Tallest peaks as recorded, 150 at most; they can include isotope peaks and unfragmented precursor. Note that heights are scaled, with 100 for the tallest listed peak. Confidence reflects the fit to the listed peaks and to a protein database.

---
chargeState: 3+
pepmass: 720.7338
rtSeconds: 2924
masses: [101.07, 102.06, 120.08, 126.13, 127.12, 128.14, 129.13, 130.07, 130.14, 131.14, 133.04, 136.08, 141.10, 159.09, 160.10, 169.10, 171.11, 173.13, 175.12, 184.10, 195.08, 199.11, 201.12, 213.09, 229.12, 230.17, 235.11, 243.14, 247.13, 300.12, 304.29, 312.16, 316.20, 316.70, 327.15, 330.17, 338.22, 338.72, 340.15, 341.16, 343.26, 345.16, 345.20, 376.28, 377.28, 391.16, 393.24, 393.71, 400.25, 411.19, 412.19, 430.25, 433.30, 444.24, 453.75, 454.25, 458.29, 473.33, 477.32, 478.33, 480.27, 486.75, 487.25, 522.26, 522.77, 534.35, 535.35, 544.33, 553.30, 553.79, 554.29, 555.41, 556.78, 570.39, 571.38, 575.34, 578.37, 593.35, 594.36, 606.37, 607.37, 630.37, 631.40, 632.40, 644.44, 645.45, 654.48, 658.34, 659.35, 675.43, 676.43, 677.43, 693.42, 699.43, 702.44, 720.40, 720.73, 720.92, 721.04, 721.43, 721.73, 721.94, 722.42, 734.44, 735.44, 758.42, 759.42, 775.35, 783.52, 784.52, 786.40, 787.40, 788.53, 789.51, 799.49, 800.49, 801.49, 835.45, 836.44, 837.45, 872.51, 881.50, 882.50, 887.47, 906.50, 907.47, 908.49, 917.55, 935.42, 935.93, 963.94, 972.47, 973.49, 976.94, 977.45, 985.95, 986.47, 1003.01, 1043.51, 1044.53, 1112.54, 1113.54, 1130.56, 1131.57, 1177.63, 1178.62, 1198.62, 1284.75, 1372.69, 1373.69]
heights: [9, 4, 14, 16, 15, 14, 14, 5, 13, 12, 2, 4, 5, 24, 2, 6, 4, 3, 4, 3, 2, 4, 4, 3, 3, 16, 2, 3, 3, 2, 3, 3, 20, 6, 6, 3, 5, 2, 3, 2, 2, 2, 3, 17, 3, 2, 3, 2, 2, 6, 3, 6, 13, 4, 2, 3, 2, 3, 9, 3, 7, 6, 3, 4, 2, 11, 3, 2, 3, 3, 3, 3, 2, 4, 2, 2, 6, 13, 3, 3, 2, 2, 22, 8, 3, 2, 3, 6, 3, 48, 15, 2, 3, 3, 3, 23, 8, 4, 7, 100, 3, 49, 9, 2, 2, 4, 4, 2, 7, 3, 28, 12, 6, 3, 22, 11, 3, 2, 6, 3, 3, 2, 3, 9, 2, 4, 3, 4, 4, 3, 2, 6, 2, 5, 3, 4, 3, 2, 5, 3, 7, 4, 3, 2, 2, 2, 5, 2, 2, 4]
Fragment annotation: y_1 +K(+229.16) 376.28 | y_2 +T 477.32 | y_3 +T 578.37 | y_4 +P 675.43 | y_4++ 338.22 | y_6 +EL 917.55 | b_2 +(+229.16)-AE 430.25 | b_4 +PM 658.34 | b_5 +Q 786.40 | b_6 +W 972.47 | b_7 +A 1043.51 | b_8 +S 1130.56 | b_10 +LE 1372.69 | b_8-H2O 1112.54 | int(SLE-H2O) 312.16 | int(WAS-H2O) 327.15 | int(SLE) 330.17 | int(WAS) 345.16 | Q immonium 101.07 | E immonium 102.06 | W immonium 159.09 | cleaved tag 230.17 | reporter 126.13 | reporter 127.12 | reporter 128.14 | reporter 129.13 | reporter 130.14 | reporter 131.14 | W immonium 13C 160.10 | y_4++ 13C 338.72 | y_1 13C 377.28 | b_4 13C 659.35 | y_4 13C 676.43 | y_4 13C2 677.43 | b_5 13C 787.40 | b_8-H2O 13C 1113.54 | b_8 13C 1131.57 | b_10 13C 1373.69
Best match: (+229.16)-AEPMQWASLELPTTK(+229.16), almost certain, 99%
Mods: a TMT 6/10/11-plex tag on the N-terminus and a TMT 6/10/11-plex tag on K15
Elemental formula: C92[13C]8H160N20[15N]2O28S
Calculated monoisotopic mass: 2159.1702 Da
Explained intensity: 35%
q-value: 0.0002
Order not shown by the fragments: A1-E2, P3-M4

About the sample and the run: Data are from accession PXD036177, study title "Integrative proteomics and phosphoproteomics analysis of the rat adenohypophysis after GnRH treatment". Sample origin: Rattus norvegicus. The proteins were cleaved with trypsin. The instrument was Q Exactive HF, and the fragmentation method was HCD.